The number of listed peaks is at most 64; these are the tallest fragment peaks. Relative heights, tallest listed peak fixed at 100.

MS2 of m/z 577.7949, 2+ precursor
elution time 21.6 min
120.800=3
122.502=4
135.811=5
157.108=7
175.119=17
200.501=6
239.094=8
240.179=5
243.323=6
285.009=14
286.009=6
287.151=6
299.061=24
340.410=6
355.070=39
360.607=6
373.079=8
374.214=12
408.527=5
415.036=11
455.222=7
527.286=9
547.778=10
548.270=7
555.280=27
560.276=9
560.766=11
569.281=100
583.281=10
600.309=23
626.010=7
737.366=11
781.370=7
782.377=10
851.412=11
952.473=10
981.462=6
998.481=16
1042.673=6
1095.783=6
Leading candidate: RFNHPEQAR [near certain]
PTMs: none
Molecular formula: C49H75N19O14
Calculated mass: 1153.5741 Da
Precursor mass error: +1.0 ppm
Intensity explained: 54%
Cleavages seen: 7 of 8
Observed mass: 1153.575 Da
Termini: one end was not made by the enzyme
What each peak is:
157.108 → y1-H2O
175.119 → y1
287.151 → b2-NH3
374.214 → y3
455.222 → b7++
527.286 → a4
555.280 → b4
569.281 → p-NH3++
583.281 → y5-NH3
600.309 → y5
737.366 → y6
781.370 → b6
851.412 → y7
981.462 → y8-NH3
998.481 → y8

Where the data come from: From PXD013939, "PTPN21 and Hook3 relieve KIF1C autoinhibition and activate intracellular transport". Sample species: Homo sapiens. Sample details: material: purified recombinant KIF1C-GFP; treatment: none (KIF1C alone); salt: 500 mM NaCl. Digestion enzyme: trypsin. Measurements were performed with Orbitrap Fusion as the instrument.